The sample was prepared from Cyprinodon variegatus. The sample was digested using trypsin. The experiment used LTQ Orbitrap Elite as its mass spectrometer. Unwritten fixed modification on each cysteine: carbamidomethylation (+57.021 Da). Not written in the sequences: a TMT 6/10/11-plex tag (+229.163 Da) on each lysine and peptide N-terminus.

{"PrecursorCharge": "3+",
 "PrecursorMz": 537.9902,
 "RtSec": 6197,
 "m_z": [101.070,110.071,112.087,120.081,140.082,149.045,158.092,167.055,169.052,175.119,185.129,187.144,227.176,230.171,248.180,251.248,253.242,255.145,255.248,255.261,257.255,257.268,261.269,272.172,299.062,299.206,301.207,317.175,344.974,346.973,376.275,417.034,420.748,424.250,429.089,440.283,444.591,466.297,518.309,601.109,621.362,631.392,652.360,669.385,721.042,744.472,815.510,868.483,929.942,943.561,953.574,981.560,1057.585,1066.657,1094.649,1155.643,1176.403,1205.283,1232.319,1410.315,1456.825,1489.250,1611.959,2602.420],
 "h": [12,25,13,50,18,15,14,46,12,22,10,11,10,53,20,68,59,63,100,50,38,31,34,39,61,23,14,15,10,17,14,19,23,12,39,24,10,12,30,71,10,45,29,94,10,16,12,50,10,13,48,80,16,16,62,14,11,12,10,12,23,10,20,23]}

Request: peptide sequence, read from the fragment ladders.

Charge 3+ and m/z 537.9902 put the neutral mass of the precursor at 1610.949 Da.

Series: y; read from: C-terminus; start: water plus a proton (19.018):
y1 175.119: +156.101 = R
y2 272.172: +97.053 = P
y4 518.309: +246.137 = maybe F + V; order not shown
y5 631.392: +113.083 = L/I
y6 744.472: +113.080 = L/I
y7 815.510: +71.038 = A
y8 943.561: +128.051 = Q
y10 1155.643: +212.082 = maybe D + P; order not shown
The whole peptide (MH+) lies 456.31 above the last y ion, matching maybe A + R, after taking off the terminal +229.16; order not shown

b series (read from the N-terminus; start 1.007, a proton):
b1 301.207: +300.200 = A with the terminal +229.16
b 669.385: +368.178 = unidentified residues
b 868.483: +199.098 = maybe A + Q; order not shown
b 981.560: +113.077 = L/I
b 1094.649: +113.089 = L/I

The complement of y 1155.643 lies 156.11 from b 301.207: R

Sequence with mass gaps: AR[gap 212.082]QALL[gap 246.137]PR. L = Leu or Ile.

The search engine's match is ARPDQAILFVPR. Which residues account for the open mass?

PD accounts for the 212.082 gap (calc. 212.080).
FV accounts for the 246.137 gap (calc. 246.137).
Its calculated mass is 1610.946 Da, and the precursor gives 1610.949.

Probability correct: 0.99
Fragment matches: immonium Q = 101.070 | immonium R-NH3 = 112.087 | immonium F = 120.081 | y1-NH3 = 158.092 | y1 = 175.119 | intact tag = 230.171 | y2-NH3 = 255.145 | y2 = 272.172 | b1 = 301.207 | b2-NH3 = 440.283 | y4 = 518.309 | b9++ = 621.362 | y5 = 631.392 | b4-NH3 = 652.360 | b4 = 669.385 | y6 = 744.472 | y7 = 815.510 | b6 = 868.483 | y8 = 943.561 | a7 = 953.574 | b7 = 981.560 | a8 = 1066.657 | b8 = 1094.649 | y10 = 1155.643 | precursor = 1611.959